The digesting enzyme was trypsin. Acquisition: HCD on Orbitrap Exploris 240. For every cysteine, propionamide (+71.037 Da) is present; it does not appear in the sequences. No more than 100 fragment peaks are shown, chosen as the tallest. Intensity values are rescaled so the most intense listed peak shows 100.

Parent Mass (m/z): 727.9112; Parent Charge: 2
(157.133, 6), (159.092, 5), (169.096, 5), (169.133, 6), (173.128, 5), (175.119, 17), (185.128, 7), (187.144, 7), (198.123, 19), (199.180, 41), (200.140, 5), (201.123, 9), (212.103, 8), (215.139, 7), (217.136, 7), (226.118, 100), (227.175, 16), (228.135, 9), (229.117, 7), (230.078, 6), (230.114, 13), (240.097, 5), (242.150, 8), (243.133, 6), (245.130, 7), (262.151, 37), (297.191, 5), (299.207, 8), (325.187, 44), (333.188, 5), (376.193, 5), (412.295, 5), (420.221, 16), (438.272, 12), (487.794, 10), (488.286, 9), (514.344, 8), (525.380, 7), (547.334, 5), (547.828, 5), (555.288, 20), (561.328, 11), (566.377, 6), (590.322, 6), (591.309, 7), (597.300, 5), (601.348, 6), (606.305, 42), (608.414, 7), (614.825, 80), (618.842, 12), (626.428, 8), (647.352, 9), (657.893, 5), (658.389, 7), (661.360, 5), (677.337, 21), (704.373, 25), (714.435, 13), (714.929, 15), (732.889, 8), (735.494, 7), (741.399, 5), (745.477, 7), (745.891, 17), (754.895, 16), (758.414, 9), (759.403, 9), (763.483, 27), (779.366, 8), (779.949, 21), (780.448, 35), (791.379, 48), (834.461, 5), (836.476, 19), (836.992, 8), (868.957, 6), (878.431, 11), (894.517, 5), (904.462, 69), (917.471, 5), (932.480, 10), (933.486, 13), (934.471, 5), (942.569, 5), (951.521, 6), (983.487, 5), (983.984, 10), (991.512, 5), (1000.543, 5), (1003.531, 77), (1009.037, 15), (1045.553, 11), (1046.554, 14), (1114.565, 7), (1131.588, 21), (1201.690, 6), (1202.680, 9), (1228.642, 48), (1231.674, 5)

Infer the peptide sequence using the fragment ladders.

Neutral precursor mass: 1453.808 Da, from m/z 727.9112 at charge 2+.

Stepping through the y ions from the C-terminus, beginning from water plus a proton (19.018):
y1 175.119: +156.101 = R
y3 333.188: +158.069 = a gap (could be A + S, or G + T, in either order)
y4 420.221: +87.033 = S
y5 606.305: +186.084 = W
y6 677.337: +71.032 = A
y7 791.379: +114.042 = N
y8 904.462: +113.083 = L/I
y9 1003.531: +99.069 = V
y10 1131.588: +128.057 = Q
y11 1228.642: +97.054 = P
MH+ exceeds the last y ion by 226.17, corresponding to a gap consistent with L/I + L/I

That gives [226.17]PQVLNAWS[158.069]R; these steps do not settle the rest. I and L are not distinguished.

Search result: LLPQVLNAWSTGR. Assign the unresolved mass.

- LL: calculated 226.168, observed 226.17
- TG: calculated 158.069, observed 158.069
Whole peptide: calculated 1453.804 Da, measured 1453.808.

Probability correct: 0.99
Assignments: 614.825 = y11^2; 1003.531 = y9; 904.462 = y8; 1228.642 = y11; 791.379 = y7; 325.187 = int(PQV); 606.305 = y5; 199.180 = a2; 677.337 = y6; 1131.588 = y10; 175.119 = y1; 420.221 = y4; 227.175 = b2; 438.272 = int(LPQV); 1114.565 = y10-17; 333.188 = y3; 159.092 = imm(W)